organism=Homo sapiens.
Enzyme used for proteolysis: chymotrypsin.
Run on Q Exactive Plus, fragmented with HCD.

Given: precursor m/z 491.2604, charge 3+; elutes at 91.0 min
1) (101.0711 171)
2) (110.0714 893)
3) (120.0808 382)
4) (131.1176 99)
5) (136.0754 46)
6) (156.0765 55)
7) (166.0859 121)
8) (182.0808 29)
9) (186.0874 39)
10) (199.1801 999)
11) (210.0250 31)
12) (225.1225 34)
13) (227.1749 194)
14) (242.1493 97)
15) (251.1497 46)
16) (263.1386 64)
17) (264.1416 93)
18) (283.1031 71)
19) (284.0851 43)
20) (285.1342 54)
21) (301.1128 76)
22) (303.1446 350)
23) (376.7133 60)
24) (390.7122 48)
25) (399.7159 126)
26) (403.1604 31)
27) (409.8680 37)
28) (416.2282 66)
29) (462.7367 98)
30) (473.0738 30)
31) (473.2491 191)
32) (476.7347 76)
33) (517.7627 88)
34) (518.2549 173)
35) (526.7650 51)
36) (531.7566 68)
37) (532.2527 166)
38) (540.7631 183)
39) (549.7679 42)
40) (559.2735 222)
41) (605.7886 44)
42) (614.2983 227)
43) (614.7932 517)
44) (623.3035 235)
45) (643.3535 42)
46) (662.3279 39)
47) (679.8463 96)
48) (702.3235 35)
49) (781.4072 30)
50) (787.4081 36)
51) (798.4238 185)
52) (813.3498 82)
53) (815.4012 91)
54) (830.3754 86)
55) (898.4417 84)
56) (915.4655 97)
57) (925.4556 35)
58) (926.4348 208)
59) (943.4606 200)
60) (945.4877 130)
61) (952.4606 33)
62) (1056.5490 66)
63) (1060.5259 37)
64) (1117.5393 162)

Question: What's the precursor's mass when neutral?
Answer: Take the m/z, subtract 1.00728, multiply what remains by 3, and you get 1470.759 Da.

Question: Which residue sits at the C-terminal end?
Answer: Phenylalanine, symbol F.

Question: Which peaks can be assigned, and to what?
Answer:
166.0859 y1 +F
303.1446 y2 +H
416.2282 y3 +I
798.4238 y6 +PRE
399.7159 y6^2+
945.4877 y7 +F
473.2491 y7^2+
1060.5259 y8 +D
1117.5393 y9 +G
559.2735 y9^2+
623.3035 y10^2+ +Q
679.8463 y11^2+ +L
227.1749 b2 +LL
1056.5490 b9
285.1342 y2-18
390.7122 y6-18^2+
614.2983 y10-18^2+
614.7932 y10-17^2+
199.1801 a2
186.0874 QG internal
242.1493 LQ internal
251.1497 IH internal
301.1128 QGD internal
101.0711 imm Q
110.0714 imm H
120.0808 imm F

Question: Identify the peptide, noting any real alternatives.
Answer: LLQGDFPREIHF
How sure: near certain, 99%

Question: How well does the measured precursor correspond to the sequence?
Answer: That is an error of -1.7 ppm, since the calculated m/z is 491.2613.

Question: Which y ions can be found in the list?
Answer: y1, y2, y3, y6, y7, y8, y9, y10 and y11.

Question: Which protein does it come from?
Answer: Lysocardiolipin acyltransferase 1 (LCLAT1, Q6UWP7), residues 272 to 283.